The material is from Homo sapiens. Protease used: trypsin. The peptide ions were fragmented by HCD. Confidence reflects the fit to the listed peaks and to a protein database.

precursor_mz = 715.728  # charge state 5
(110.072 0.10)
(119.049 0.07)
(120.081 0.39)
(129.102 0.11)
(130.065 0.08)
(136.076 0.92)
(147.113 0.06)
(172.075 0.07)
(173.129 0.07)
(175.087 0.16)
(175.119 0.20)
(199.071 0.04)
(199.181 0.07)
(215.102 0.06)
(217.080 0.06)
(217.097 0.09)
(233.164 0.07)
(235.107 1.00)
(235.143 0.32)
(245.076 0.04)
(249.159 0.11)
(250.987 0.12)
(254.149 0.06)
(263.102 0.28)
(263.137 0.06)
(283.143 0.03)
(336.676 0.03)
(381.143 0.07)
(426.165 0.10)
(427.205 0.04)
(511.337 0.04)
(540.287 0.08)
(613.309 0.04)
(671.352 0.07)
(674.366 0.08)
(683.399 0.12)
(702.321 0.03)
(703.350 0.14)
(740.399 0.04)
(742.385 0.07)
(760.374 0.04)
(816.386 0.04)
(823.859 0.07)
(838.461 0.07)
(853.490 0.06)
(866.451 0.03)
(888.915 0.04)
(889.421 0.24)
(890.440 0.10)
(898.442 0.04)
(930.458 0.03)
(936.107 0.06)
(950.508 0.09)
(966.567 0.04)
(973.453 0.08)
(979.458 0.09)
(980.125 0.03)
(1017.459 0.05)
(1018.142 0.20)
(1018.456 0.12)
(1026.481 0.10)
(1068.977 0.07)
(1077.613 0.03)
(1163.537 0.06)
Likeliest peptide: DFYVDENTTVRVPMMLQDQEHHWYLHDR
Estimated confidence: 90%
Modifications: none
Calculated mass: 3573.6194 Da
Matched intensity: 61%
Bond coverage: 12 of 27
Source protein: Kallistatin (SERPINA4, P29622)
Residues: 232-259
Taxon: Homo sapiens
Measured neutral mass: 3573.604 Da
Order taken from the database: D1-F2, D5-E6, N7-M15, L16-E20, H26-D27
Explained peaks:
- 110.072: immonium H
- 120.081: immonium F
- 136.076: immonium Y
- 175.119: y1
- 215.102: int(VD)
- 217.080: int(DE-CO)
- 235.107: a2
- 235.143: int(YV-CO)
- 245.076: int(DE)
- 263.102: b2
- 263.137: int(YV)
- 426.165: b3
- 427.205: y3
- 540.287: y4
- 702.321: y10-NH3 2+
- 703.350: y5
- 823.859: y12-NH3 2+
- 888.915: y13 2+
- 889.421: y6
- 936.107: y22 3+
- 1017.459: y24 3+
- 1026.481: y7
- 1068.977: b18-H2O 2+
- 1163.537: y8